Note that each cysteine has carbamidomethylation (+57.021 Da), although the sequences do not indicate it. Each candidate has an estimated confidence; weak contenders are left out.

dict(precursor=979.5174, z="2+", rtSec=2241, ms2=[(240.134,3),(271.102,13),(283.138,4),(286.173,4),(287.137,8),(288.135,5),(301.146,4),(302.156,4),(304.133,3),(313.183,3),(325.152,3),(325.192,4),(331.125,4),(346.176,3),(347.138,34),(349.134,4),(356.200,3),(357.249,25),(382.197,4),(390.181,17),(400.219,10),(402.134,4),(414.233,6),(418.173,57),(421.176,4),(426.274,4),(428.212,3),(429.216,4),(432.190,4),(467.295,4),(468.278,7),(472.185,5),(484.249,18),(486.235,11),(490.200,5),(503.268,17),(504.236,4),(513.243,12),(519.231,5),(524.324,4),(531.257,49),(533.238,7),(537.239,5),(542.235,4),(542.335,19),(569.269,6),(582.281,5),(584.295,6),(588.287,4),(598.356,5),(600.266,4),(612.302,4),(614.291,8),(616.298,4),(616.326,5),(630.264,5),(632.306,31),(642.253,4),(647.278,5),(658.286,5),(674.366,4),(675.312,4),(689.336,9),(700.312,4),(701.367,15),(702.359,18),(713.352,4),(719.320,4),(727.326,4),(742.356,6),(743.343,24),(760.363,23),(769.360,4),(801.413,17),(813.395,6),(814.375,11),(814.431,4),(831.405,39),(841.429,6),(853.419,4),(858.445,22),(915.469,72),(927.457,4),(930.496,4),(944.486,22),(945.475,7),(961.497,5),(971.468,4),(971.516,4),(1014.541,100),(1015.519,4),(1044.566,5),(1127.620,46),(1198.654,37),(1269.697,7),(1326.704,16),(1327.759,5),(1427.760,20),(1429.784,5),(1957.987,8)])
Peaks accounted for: int. GQP 283.14; int. AIT 286.17; b_3 347.14; y_3 357.25; a_4 390.18; int. TNAI 400.22; b_4 418.17; y_4-H2O 467.30; y_4-NH3 468.28; b_5-H2O 513.24; b_5 531.26; y_5 542.34; b_6-H2O 614.29; b_6 632.31; b_7 689.34; y_6 702.36; b_8-H2O 742.36; b_8-NH3 743.34; b_8 760.36; y_7 801.41; b_9-H2O 813.40; b_9-NH3 814.38; b_9 831.41; y_8-NH3 841.43; y_8 858.45; y_9 915.47; b_10-NH3 927.46; b_10 944.49; y_10 1014.54; y_11 1127.62; y_12 1198.65; y_13 1269.70; y_14 1326.70; y_15 1427.76
Putative IDs:
1. MTNAITGAAIVGGVCGQPIK | confident
Modifications: only the fixed ones
Calculated monoisotopic mass: 1957.0125 Da
Bond coverage: 14 of 19
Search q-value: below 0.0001
Protein: Shikimate dehydrogenase (NADP(+)) (aroE, B8GWW0)
Organism: Caulobacter vibrioides
Order not fixed by the main ion series: M1-N3, G16-Q17, P18-K20

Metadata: The sample material stems from Caulobacter vibrioides NA1000. The sample: strain: NA1000; material: whole cells. Protease used: trypsin. Measured on timsTOF Pro.